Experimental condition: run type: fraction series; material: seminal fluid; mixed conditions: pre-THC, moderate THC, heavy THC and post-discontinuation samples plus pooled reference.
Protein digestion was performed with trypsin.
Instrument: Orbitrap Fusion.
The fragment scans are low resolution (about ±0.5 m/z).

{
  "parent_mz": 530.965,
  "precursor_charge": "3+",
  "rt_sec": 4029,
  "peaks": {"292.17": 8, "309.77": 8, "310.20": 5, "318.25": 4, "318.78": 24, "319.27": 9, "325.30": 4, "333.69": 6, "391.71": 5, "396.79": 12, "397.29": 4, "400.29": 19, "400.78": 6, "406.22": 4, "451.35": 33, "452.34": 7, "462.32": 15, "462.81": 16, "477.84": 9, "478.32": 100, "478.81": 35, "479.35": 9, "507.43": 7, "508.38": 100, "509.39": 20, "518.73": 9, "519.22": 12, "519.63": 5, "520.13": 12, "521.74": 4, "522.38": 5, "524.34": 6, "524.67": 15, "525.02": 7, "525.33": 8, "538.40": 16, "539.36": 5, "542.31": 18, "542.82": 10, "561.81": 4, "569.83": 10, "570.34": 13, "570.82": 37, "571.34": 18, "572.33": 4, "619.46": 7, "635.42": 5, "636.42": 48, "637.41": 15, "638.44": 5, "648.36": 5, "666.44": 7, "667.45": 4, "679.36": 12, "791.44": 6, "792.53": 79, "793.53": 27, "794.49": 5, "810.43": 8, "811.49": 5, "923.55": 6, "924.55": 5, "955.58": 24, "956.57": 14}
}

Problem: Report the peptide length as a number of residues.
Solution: The peptide is 8 residues long.

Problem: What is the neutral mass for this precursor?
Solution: Taking the proton mass 1.00728 off the m/z and then multiplying by 3 gives 1589.873 Da.

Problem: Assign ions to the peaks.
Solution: 451.35 [y1 +K[+304.2071]], 508.38 [y2 +G], 636.42 [y3 +Q], 318.78 [y3++], 400.29 [y4++ +Y], 679.36 [b3 +[+304.2071]-MDQ], 792.53 [b4 +L], 396.79 [b4++], 955.58 [b5 +Y], 478.32 [b5++], 542.31 [b6++ +Q], 570.82 [b7++ +G], 561.81 [b7-H2O++], 452.34 [y1 13C], 509.39 [y2 13C], 637.41 [y3 13C], 793.53 [b4 13C], 956.57 [b5 13C]

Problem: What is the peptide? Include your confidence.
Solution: [+304.2071]-MDQLYQGK[+304.2071] - very strong

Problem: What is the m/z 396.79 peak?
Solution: m/z 396.79, ion b4++, the first 4 residues (MDQL), charge 2+.